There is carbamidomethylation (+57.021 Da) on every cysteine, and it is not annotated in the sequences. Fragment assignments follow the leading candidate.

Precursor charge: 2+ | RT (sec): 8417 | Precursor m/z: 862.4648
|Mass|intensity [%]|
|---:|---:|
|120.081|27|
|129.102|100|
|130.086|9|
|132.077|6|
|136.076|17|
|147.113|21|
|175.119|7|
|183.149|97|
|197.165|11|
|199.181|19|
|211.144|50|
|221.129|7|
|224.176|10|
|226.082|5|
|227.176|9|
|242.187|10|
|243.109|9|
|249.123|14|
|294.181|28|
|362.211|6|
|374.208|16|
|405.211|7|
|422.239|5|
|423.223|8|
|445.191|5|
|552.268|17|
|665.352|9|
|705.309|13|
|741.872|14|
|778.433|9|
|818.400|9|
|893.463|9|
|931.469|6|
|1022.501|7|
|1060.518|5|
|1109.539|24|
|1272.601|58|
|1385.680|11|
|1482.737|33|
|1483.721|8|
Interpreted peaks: immonium F = 120.08; y1-H2O = 129.10; y1-NH3 = 130.09; immonium Y = 136.08; y1 = 147.11; int. LP-CO = 183.15; int. LI-CO = 199.18; int. LP = 211.14; b2-H2O = 224.18; int. LI = 227.18; b2 = 242.19; y2 = 294.18; int. PIY = 374.21; y3-H2O = 405.21; y3 = 423.22; int. SEDL = 445.19; y4 = 552.27; y5 = 665.35; int. PIYSED = 705.31; y12(2+) = 741.87; y6 = 778.43; y7 = 893.46; y8 = 1022.50; y9 = 1109.54; y10 = 1272.60; y11 = 1385.68; y12 = 1482.74
What it could be:
- KLPIYSEDLIEEFK, probability 0.99
Modified residues: none; Elemental formula: C81H126N16O25; Monoisotopic mass: 1722.9080 Da; Bonds covered: 12 of 13; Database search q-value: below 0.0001; Source protein: Myosin-11 (nmy-1, Q20641); Location: 123-136; Neutral mass: 1722.915 Da

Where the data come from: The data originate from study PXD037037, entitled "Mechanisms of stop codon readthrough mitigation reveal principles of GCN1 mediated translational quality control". Organisms in this study: Caenorhabditis elegans and Homo sapiens. Proteolytic enzyme: trypsin. Fragmentation: HCD; instrument: Q Exactive HF.